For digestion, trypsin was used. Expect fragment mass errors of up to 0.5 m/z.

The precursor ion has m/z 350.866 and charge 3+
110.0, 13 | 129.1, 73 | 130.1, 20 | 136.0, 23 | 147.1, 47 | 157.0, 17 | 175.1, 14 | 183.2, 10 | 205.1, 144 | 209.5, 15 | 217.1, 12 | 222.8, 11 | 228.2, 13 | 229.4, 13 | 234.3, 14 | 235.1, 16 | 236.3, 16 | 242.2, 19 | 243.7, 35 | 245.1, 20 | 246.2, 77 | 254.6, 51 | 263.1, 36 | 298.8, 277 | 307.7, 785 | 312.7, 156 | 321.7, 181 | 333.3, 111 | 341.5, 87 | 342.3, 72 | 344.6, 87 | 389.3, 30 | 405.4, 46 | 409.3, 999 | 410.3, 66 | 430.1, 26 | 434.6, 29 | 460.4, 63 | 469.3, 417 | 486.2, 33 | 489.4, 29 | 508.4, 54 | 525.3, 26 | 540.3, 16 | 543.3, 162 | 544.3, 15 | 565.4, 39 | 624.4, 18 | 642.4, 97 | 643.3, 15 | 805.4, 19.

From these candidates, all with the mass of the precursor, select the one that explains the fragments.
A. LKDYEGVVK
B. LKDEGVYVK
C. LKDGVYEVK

B, i.e. LKDEGVYVK. Totals of matched b and y ions: 6 for A, 16 for B and 6 for C.

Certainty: very strong, 99%
Fragment matches:
129.1  y1-18
136.0  immonium Y
147.1  y1
205.1  y3^2
243.7  b4^2
246.2  y2
254.6  y4^2
263.1  b5-18^2
312.7  b6-18^2
321.7  b6^2
405.4  y7^2
409.3  y3
410.3  y3 iso1
460.4  y8-18^2
469.3  y8^2
486.2  b4
508.4  y4
525.3  b5-18
543.3  b5
544.3  b5 iso1
565.4  y5
642.4  b6
643.3  b6 iso1
805.4  b7